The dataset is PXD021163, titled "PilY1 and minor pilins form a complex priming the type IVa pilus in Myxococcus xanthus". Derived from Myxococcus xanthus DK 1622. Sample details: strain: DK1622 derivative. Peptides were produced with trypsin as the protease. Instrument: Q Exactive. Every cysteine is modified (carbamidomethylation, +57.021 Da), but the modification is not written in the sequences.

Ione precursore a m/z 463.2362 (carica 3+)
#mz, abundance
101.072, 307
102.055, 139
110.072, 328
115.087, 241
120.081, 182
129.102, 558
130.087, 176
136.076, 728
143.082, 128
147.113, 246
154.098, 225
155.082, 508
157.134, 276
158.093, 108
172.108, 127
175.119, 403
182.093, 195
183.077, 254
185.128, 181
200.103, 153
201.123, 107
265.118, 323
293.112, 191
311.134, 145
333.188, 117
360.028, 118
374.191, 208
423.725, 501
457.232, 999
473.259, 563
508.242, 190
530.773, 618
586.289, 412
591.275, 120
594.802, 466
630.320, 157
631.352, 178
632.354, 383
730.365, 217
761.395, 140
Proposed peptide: QAQDVVREEASR
ID confidence: 0.99
Modifications: none; Formula: C55H94N20O22; Monoisotopic mass: 1386.6852 Da; Taxon: Myxococcus xanthus; Neutral mass: 1386.687 Da
Ions assigned: 175.12 (y1), 333.19 (y3), 591.28 (y5), 374.19 (y6²⁺), 423.73 (y7²⁺), 473.26 (y8²⁺), 530.77 (y9²⁺), 594.80 (y10²⁺), 630.32 (y11²⁺), 200.10 (b2), 158.09 (y1-NH3), 586.29 (y10-NH3²⁺), 182.09 (b2-H2O), 183.08 (b2-NH3), 311.13 (b3-NH3), 101.07 (a1), 172.11 (a2), 457.23 (precursor-H2O³⁺), 102.06 (imm(E))